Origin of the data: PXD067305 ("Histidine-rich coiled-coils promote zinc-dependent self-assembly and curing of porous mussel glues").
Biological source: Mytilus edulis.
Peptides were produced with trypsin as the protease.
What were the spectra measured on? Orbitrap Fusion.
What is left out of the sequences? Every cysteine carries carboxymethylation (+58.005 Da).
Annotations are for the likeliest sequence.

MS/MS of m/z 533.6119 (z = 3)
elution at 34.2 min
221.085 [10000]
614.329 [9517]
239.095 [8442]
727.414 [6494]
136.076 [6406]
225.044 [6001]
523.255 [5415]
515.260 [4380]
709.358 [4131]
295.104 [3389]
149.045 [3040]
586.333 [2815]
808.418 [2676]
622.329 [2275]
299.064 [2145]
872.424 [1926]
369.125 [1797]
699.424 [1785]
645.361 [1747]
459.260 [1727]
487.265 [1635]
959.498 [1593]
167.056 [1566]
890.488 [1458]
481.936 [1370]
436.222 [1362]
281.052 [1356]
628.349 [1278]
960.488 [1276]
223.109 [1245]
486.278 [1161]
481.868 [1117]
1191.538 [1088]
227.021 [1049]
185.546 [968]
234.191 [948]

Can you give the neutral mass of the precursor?
From (m/z − 1.00728) × 3 we get 1597.814 Da.

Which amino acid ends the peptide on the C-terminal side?
Lysine (K).

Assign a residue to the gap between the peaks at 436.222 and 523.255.
For a gap of 87.033, the match is serine (S), with residue mass 87.032.

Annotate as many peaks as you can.
b5 at 614.329, b6 at 727.414, Imm-Y at 136.076, y5 at 523.255, b4 at 515.260, y7 at 709.358, a5 at 586.333, y6 at 622.329, y8 at 872.424, y7-CH4SO at 645.361, y5-CH4SO at 459.260, a4 at 487.265, b8-H2O at 959.498, y4 at 436.222, b8-NH3 at 960.488

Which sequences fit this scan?
* TREQVLYSVSAM(+15.99)AK (confidence 0.99)

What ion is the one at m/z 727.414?
Assignment for m/z 727.414: b6, i.e. the first 6 residues (TREQVL), charge 1+.